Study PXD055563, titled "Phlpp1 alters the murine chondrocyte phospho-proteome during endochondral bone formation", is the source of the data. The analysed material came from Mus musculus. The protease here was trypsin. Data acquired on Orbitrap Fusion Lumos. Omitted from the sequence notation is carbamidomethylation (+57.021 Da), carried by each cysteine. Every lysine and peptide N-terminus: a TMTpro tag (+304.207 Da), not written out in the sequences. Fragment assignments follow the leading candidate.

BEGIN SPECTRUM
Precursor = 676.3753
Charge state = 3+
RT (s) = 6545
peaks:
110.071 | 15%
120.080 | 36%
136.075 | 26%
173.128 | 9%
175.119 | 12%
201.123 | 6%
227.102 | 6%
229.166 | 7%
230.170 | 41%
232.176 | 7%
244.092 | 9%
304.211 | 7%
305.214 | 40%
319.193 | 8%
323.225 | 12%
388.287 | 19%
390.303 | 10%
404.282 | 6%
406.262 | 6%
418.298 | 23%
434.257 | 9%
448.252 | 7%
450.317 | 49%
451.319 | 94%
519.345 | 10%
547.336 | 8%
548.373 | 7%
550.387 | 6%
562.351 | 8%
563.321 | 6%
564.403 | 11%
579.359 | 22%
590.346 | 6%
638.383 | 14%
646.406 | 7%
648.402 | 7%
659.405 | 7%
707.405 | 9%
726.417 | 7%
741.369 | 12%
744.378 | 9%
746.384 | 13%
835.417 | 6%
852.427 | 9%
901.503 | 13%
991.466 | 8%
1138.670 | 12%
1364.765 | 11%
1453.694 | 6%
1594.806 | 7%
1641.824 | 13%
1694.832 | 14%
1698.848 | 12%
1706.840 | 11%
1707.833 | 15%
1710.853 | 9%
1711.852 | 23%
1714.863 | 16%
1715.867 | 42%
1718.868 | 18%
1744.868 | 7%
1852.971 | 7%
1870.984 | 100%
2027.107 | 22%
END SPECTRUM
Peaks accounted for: 451.319 -> y1 | 564.403 -> y2 | 418.298 -> b1 | 519.345 -> b2 | 746.384 -> y10-NH3++ | 390.303 -> a1 | 2027.107 -> p | 120.080 -> imm. F | 305.214 -> tag ion
Putative peptide: LTMFLTDSNNIK, carrying a sodium ion in place of a proton (+21.982 Da) at an undetermined site, probability 30%
Precursor neutral mass: 2026.104 Da